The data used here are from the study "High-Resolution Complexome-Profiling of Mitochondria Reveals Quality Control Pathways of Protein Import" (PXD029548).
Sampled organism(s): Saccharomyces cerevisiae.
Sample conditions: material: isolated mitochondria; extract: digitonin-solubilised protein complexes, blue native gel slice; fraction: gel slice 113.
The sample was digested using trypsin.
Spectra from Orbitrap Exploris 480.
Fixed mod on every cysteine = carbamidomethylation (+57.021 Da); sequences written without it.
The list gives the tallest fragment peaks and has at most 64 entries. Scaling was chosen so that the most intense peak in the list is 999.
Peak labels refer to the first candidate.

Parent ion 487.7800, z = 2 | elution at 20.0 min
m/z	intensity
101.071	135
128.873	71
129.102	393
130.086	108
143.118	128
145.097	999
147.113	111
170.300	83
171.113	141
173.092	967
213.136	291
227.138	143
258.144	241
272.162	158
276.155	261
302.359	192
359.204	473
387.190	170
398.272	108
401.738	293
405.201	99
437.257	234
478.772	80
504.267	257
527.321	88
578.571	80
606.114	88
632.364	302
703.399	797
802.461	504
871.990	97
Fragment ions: y1-18 = 129.102, y1-17 = 130.086, internal-AV-28 = 143.118, a2 = 145.097, y1 = 147.113, internal-AV = 171.113, b2 = 173.092, y2-18 = 258.144, b3 = 272.162, y2 = 276.155, y3-18 = 387.190, y7^2 = 401.738, y3 = 405.201, y8^2 = 437.257, p-18^2 = 478.772, y4 = 504.267, y5 = 632.364, y6 = 703.399, y7 = 802.461
First choice: TAVAKVEEK
Match confidence: 99%
Lower-ranked matches: -
Molecular formula: C42H75N11O15
Monoisotopic mass: 973.5444 Da
Precursor error: +1.1 ppm
Share of listed intensity explained: 77%
Backbone bonds with an ion: 8 of 8
From protein: Rotenone-insensitive NADH-ubiquinone oxidoreductase, mitochondrial (NDI1, P32340)
Protein's organism: Saccharomyces cerevisiae
Observed mass: 973.545 Da
Order not shown by the fragments: none